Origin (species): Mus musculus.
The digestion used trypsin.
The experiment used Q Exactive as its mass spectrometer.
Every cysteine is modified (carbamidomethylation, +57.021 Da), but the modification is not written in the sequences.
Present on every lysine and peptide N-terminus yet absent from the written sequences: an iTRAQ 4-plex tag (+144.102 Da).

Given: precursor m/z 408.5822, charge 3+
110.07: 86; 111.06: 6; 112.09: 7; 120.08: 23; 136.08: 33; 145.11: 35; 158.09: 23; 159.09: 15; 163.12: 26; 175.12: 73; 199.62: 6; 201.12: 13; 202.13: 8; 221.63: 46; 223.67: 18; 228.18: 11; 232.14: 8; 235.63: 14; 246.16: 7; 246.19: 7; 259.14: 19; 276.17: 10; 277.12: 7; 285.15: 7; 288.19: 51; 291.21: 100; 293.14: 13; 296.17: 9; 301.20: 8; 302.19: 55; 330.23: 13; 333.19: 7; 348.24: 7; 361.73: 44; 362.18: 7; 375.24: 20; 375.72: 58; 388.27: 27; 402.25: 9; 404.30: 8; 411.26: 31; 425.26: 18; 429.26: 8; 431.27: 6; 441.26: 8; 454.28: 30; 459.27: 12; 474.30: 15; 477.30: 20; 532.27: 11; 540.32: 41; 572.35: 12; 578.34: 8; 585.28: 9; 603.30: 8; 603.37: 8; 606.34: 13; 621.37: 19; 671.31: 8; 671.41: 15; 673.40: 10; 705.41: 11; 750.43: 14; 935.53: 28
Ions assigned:
m/z 112.09: imm. R-NH3
m/z 120.08: imm. F
m/z 145.11: cleaved tag
m/z 158.09: y1-NH3
m/z 175.12: y1
m/z 202.13: b1
m/z 259.14: y2-NH3
m/z 276.17: y2
m/z 302.19: b3++
m/z 375.24: y3
m/z 375.72: b4++
m/z 425.26: b5++
m/z 474.30: y4
m/z 603.37: b3
m/z 621.37: y5
Leading candidate: GKEFVVTR (confident)
Mods: only the fixed ones; Elemental formula: C50[13C]6H94N14[15N]2O14; Bond coverage: 6 of 7; From protein: Tektin bundle-interacting protein 1 (Tektip1, A6H6Q4); Residues: 146-153; Organism: Mus musculus; Observed mass: 1222.725 Da